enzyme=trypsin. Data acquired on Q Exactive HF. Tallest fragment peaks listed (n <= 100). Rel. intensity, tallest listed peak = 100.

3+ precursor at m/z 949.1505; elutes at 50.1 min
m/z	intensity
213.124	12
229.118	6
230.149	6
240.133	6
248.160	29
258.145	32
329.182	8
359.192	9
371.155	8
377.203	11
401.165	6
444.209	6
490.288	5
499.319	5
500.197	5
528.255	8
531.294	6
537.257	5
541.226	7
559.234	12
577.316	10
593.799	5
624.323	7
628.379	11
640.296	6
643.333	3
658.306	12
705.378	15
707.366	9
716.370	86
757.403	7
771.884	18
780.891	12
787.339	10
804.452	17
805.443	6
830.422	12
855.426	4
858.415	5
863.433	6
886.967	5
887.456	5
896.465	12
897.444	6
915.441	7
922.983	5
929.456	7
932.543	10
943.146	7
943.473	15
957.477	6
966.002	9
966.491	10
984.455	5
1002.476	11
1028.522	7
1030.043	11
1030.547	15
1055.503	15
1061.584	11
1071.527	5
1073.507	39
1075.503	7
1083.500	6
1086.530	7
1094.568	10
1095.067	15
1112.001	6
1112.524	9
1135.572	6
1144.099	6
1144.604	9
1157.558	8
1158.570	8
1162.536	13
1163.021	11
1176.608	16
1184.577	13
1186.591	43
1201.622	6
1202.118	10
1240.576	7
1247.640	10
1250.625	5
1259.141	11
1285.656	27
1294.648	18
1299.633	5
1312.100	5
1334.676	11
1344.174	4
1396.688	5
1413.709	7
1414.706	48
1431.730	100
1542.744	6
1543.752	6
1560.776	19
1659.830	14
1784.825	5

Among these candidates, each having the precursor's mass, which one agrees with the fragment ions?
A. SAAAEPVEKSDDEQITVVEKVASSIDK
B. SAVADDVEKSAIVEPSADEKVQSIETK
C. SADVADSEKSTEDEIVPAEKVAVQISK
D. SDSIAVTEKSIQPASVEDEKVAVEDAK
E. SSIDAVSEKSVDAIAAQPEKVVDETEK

B, sequence SAVADDVEKSAIVEPSADEKVQSIETK. Matched b and y ions by option: 1 for A, 44 for B, 5 for C, 2 for D and 3 for E.

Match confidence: 0.99
Ions assigned:
y2+: 248.160
y3+: 377.203
y4+: 490.288
y5+: 577.316
y6+: 705.378
y7+: 804.452
y8+: 932.543
y9+: 1061.584
y9++: 531.294
y10+: 1176.608
y11+: 1247.640
y11++: 624.323
y12+: 1334.676
y13+: 1431.730
y13++: 716.370
y14+: 1560.776
y14++: 780.891
y15+: 1659.830
y15++: 830.422
y16++: 886.967
y18++: 966.002
y19++: 1030.043
y20++: 1094.568
y21++: 1144.099
y22++: 1201.622
y23++: 1259.141
y24++: 1294.648
y24+++: 863.433
y25++: 1344.174
b3+: 258.145
b4+: 329.182
b5+: 444.209
b6+: 559.234
b7+: 658.306
b8+: 787.339
b9+: 915.441
b10+: 1002.476
b11+: 1073.507
b11++: 537.257
b12+: 1186.591
b12++: 593.799
b13+: 1285.656
b13++: 643.333
b14+: 1414.706
b25++: 1299.633
y3-H2O+: 359.192
y13-H2O+: 1413.709
y13-H2O++: 707.366
y14-H2O+: 1542.744
y14-NH3+: 1543.752
y14-H2O++: 771.884
y18-NH3++: 957.477
y23-NH3++: 1250.625
b3-H2O+: 240.133
b6-H2O+: 541.226
b7-H2O+: 640.296
b10-H2O+: 984.455
b11-H2O+: 1055.503
b11-H2O++: 528.255
b14-H2O+: 1396.688
a3+: 230.149
p-H2O+++: 943.146
p-NH3+++: 943.473
internal-VE: 229.118
internal-PSAD: 371.155
internal-VADD: 401.165
internal-PSADE: 500.197
y19++ 13C: 1030.547
y20++ 13C: 1095.067
y21++ 13C: 1144.604
y22++ 13C: 1202.118